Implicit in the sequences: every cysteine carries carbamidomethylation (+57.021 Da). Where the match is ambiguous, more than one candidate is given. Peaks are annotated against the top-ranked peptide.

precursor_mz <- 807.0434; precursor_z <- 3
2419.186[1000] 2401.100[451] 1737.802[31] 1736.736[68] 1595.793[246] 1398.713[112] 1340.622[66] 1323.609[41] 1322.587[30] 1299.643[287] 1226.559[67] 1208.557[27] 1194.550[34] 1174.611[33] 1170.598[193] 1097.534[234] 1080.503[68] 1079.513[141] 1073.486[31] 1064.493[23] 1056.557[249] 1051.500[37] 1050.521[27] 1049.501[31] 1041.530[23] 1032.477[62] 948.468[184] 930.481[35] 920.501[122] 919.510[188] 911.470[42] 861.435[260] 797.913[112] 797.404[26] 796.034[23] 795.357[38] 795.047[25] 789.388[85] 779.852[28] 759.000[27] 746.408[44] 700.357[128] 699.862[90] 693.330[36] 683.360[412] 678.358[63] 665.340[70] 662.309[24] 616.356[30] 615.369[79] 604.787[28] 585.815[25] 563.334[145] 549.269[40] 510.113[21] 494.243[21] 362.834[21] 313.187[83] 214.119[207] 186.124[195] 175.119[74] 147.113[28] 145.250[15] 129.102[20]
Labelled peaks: y1 = 147.113 | y6 = 683.360 | y8 = 911.470 | y10 = 1097.534 | y10(2+) = 549.269 | y12 = 1340.622 | y14(2+) = 779.852 | b5 = 615.369 | b6 = 746.408 | b7 = 861.435 | b8 = 948.468 | b9 = 1079.513 | b11 = 1322.587 | y1-H2O = 129.102 | y10-NH3 = 1080.503 | y11-H2O = 1208.557 | y11-H2O(2+) = 604.787 | y12-NH3 = 1323.609 | y12-NH3(2+) = 662.309
Best candidate: RLMTIMDSMNEGELDHRDGAK - 0.99
Calculated mass: 2418.1090 Da
Matched intensity: 27%
Bond coverage: 9 of 20
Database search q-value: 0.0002
Precursor neutral mass: 2418.108 Da

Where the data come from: The study covers Spodoptera frugiperda and Trichoplusia ni. Sample conditions: strain: High Five; material: cells; extract: tryptic peptides, high pH reversed-phase prefractionated; method: MaxQuant Andromeda peak list, HCD FTMS. Cleaved with trypsin. Fragment m/z values are singly charged equivalents where a charge could be assigned, and as recorded otherwise.